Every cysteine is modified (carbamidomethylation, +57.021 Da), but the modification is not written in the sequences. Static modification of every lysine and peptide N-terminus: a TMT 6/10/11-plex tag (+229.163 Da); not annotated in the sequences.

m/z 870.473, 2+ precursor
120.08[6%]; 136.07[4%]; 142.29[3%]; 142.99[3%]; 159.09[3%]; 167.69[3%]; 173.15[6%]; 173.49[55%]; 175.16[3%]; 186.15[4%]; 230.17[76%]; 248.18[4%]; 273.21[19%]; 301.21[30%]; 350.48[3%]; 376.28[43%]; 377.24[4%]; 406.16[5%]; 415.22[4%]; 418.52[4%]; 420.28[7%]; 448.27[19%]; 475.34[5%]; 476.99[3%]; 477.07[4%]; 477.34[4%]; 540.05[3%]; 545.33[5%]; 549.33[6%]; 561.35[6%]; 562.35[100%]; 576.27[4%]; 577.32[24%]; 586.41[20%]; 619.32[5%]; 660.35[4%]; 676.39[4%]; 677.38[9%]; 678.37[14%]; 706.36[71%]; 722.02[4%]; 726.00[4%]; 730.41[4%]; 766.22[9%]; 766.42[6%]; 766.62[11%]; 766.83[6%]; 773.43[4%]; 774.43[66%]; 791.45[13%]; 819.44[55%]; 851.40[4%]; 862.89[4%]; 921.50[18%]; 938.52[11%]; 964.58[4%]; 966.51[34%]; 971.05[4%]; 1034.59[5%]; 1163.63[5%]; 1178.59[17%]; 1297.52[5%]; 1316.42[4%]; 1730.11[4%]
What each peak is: 120.08: imm. F; 159.09: imm. W; 230.17: intact tag; 273.21: a1; 301.21: b1; 376.28: y1; 406.16: internal FEE; 420.28: a2; 448.27: b2; 545.33: y2-NH3; 549.33: a3; 562.35: y2; 577.32: b3; 660.35: y3-NH3; 677.38: y3; 678.37: a4; 706.36: b4; 774.43: y4; 791.45: a5; 819.44: b5; 921.50: y5; 938.52: a6; 966.51: b6; 1034.59: y6; 1163.63: y7; 1178.59: b8
Proposed peptide: AFEELFPDWK 0.99
Modified residues: only the fixed ones
Elemental formula: C79[13C]8H124N14[15N]2O21
Calculated monoisotopic mass: 1738.9336 Da
Share of listed intensity explained: 74%
Neutral mass: 1738.931 Da
Stretches of unproven order: none

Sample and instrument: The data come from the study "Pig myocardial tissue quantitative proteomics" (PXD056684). Sample source (organism): Sus scrofa domesticus. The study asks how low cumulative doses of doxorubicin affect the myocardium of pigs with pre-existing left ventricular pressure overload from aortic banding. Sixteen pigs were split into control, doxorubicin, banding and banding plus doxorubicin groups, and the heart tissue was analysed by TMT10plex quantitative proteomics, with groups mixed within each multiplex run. Experimental condition: strain: Large White; material: myocardial tissue. Proteolysis was carried out with trypsin. The peptide ions were fragmented by HCD; the mass spectrometer was Orbitrap Fusion.